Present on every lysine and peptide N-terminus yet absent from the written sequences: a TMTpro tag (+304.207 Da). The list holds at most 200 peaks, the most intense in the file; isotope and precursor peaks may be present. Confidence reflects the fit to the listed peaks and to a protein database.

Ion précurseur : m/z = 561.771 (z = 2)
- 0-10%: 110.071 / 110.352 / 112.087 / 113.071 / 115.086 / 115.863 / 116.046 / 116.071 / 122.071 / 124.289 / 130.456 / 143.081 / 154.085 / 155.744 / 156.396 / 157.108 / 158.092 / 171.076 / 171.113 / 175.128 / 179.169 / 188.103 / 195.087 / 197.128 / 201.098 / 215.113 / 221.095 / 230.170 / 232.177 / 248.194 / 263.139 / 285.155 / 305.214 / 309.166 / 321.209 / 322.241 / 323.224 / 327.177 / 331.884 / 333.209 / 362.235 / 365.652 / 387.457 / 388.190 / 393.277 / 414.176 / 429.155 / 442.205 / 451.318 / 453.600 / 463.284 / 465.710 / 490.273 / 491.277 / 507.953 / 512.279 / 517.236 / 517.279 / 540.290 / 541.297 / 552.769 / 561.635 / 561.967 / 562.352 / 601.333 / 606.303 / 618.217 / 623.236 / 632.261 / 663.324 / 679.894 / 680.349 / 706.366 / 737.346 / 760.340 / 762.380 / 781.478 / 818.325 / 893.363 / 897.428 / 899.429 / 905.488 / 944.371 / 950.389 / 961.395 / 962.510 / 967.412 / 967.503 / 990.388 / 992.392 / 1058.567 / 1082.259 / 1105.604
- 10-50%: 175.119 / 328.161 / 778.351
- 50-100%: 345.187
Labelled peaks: immonium R-NH3 = 112.087, int(P(+15.99)G-CO) = 143.081, y1-H2O = 157.108, y1-NH3 = 158.092, int(P(+15.99)G) = 171.076, y1 = 175.119, y2-NH3 = 215.113, intact tag = 305.214, y3-H2O = 327.177, y3-NH3 = 328.161, y3 = 345.187, b1 = 362.235, y4-H2O = 442.205, a2 = 463.284, b2 = 491.277, y5 = 517.236, parent-H2O^2+ = 552.769, b3 = 606.303, y6 = 632.261, b4 = 663.324, b5-H2O = 760.340, b5 = 778.351
Suggested sequence: GEDGDP(+15.99)GR
Match confidence: 0.75
Could also be: something else - 0.25

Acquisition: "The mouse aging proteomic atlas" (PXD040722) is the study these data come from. Species of origin: Mus musculus. Conditions of this sample: strain: C57BL/6J; genotype: wild type; mixed in run: ages 6, 15, 24 and 30 months. The proteins had been digested by trypsin. Source instrument: Orbitrap Fusion Lumos.